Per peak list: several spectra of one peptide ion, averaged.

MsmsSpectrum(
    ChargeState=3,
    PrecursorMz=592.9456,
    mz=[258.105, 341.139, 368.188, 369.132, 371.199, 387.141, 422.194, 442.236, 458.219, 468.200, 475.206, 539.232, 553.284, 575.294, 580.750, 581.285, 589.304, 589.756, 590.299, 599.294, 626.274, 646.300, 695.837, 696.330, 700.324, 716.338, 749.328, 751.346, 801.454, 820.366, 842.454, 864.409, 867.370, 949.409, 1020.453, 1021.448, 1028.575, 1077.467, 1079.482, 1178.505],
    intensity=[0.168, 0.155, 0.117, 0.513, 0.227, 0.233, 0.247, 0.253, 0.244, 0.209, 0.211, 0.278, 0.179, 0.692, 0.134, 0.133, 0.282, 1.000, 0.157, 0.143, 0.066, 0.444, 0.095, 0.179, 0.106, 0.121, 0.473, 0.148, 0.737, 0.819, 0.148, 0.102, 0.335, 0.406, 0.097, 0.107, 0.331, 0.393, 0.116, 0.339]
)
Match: EGAEVITGAEAC(+57.02)FAHSK
P(correct): 0.99
Modifications: carbamidomethylation on C12
Chemical formula: C75H117N21O27S
Calculated monoisotopic mass: 1775.8148 Da
Intensity explained: 65%
Backbone bonds with an ion: 12 of 16
Ions assigned: 258.11 [b3]; 369.13 [b4-H2O]; 371.20 [y3]; 387.14 [b4]; 442.24 [y4]; 468.20 [b5-H2O]; 475.21 [y8^2+]; 539.23 [y10^2+]; 580.75 [y11-H2O^2+]; 581.29 [b6-H2O]; 589.30 [y5]; 589.76 [y11^2+]; 590.30 [y5 isotope]; 599.29 [b6]; 646.30 [y12^2+]; 695.84 [y13^2+]; 749.33 [y6]; 751.35 [y14-H2O^2+]; 820.37 [y7]; 949.41 [y8]; 1020.45 [y9]; 1021.45 [y9 isotope]; 1077.47 [y10]; 1178.51 [y11]

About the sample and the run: Species of origin: Zea mays. The data were collected using CID fragmentation.